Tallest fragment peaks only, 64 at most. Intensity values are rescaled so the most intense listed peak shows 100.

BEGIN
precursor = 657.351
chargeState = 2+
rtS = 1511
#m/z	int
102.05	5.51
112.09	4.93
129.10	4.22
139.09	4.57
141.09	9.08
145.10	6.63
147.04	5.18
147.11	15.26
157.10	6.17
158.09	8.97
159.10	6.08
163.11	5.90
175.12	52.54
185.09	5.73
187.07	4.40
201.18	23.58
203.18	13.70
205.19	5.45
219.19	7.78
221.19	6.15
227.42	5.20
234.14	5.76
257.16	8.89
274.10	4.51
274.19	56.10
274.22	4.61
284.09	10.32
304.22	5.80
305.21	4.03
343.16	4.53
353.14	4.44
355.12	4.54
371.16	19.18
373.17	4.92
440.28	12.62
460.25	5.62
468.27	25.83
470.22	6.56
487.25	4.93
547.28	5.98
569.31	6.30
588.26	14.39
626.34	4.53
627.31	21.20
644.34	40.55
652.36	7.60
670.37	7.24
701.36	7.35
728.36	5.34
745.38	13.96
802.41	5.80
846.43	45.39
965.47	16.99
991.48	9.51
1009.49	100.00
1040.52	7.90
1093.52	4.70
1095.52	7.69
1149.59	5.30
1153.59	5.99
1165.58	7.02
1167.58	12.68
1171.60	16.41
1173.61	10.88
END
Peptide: [+304.2054]-YTTPSGEVR - 0.99
Modifications: an iTRAQ 8-plex tag on the N-terminus
Bond coverage: 7 of 8
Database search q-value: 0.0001
Precursor neutral mass: 1312.687 Da
Order not shown by the fragments: G6-E7
What each peak is: 102.05 (immonium E); 112.09 (immonium R-17); 157.10 (int. PS-28); 158.09 (y1-17); 175.12 (y1); 185.09 (int. PS); 187.07 (int. GE); 257.16 (y2-17); 274.10 (int. SGE); 274.19 (y2); 305.21 (cleaved tag); 343.16 (int. TPSG); 371.16 (int. PSGE); 373.17 (int. SGEV); 440.28 (a1); 460.25 (y4); 468.27 (b1); 470.22 (int. PSGEV); 547.28 (y5); 569.31 (b2); 627.31 (y6-17); 644.34 (y6); 652.36 (b3-18); 670.37 (b3); 728.36 (y7-17); 745.38 (y7); 846.43 (y8); 1040.52 (b7)

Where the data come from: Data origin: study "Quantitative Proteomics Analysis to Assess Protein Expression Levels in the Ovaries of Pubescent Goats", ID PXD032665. Organism(s): Capra hircus. Conditions of this sample: strain: Anhui white goat; material: ovary; itraq mix: prepubertal and pubertal ovaries. Enzyme used for proteolysis: trypsin. Acquisition instrument: Q Exactive HF.